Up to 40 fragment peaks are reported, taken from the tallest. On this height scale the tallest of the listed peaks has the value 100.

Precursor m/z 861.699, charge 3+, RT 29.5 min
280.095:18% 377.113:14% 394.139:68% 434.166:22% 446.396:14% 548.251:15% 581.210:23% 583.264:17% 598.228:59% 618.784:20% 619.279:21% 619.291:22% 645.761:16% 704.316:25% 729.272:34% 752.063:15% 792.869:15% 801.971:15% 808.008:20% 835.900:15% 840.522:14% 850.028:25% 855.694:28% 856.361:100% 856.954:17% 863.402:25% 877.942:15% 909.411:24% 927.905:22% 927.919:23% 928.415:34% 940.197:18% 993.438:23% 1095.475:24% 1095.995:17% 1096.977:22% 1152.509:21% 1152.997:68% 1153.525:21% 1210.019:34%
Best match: SMMRQFQQGAAGNMKGMMGFNNM[+15.9949]
Reliability: 90%
Chemical formula: C104H167N33O32S6
Monoisotopic mass: 2582.0779 Da
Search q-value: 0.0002
Precursor neutral mass: 2582.075 Da
Stretches of unproven order: S1-Q7, Q8-A10, M14-M17, G19-F20, N22-M23
Ions assigned: y2 (280.10) | y3-NH3 (377.11) | y3 (394.14) | y5-NH3 (581.21) | b10++ (583.26) | y5 (598.23) | b11++ (618.78) | b11++ M+1 (619.29) | y11++ (645.76) | b13++ (704.32) | y6 (729.27) | prec-H2O+++ (855.69) | b7 (909.41) | b17++ (927.92) | b17++ M+1 (928.42) | b18++ (993.44) | b20++ (1095.48) | b21++ (1152.51)

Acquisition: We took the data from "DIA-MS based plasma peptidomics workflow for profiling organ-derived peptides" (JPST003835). The sample comes from Mus musculus. Recorded for this sample: material: cerebellum; extract: endogenous peptide extract. Was there a digestion step? No, the peptides were measured without protease treatment. Acquisition instrument: timsTOF HT.